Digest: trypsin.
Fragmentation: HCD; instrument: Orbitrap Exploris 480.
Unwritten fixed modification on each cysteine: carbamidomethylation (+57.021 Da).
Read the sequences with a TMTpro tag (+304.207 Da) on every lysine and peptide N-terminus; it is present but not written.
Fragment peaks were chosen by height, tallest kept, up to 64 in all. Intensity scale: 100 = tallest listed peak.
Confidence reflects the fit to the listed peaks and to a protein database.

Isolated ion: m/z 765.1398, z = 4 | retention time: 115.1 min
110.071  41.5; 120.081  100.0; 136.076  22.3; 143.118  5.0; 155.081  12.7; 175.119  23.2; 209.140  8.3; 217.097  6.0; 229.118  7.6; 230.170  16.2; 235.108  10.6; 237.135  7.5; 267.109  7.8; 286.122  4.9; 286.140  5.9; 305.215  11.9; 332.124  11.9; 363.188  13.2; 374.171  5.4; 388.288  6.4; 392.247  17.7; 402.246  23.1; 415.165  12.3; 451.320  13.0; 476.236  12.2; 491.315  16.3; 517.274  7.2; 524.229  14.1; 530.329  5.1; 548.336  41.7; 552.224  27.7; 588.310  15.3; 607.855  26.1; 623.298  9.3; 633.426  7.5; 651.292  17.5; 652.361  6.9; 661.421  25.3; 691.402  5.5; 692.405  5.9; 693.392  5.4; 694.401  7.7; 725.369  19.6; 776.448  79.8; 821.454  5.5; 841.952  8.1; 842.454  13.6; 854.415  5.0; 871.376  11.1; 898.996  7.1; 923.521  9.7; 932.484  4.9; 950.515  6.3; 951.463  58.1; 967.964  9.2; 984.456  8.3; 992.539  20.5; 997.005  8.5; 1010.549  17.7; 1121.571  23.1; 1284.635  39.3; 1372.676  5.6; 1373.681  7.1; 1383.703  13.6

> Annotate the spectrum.
175.119 is y1 +R, 402.246 is y3 +NL, 517.274 is y4 +D, 588.310 is y5 +A, 725.369 is y6 +H, 363.188 is y6++, 854.415 is y7 +E, 951.463 is y8 +P, 476.236 is y8++, 1121.571 is y10 +GI, 1284.635 is y11 +Y, 1383.703 is y12 +V, 967.964 is y17++, 392.247 is b1 +S, 491.315 is b2 +V, 548.336 is b3 +G, 661.421 is b4 +L, 776.448 is b5 +D, 923.521 is b6 +F, 1010.549 is b7 +S, 530.329 is b3-H2O, 992.539 is b7-H2O, 633.426 is a4, 155.081 is int. PG, 209.140 is int. HV-CO, 217.097 is int. FS-H2O, 229.118 is int. LD, 235.108 is int. FS, 237.135 is int. HV, 267.109 is int. EH, 286.122 is int. PGM, 286.140 is int. GLD, 415.165 is int. PGME, 552.224 is int. PGMEH, 651.292 is int. PGMEHV, 110.071 is imm(H), 120.081 is imm(F), 136.076 is imm(Y), 305.215 is tag ion

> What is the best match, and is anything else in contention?
- SVGLDFSLPGMEHVYGIPEHADNLR | firm

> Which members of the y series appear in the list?
y1, y3, y4, y5, y6, y7, y8, y10, y11, y12 and y17.

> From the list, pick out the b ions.
b1, b2, b3, b4, b5, b6 and b7.

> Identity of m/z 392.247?
Peak at m/z 392.247, assigned b1: the first residue (S), charge 1+.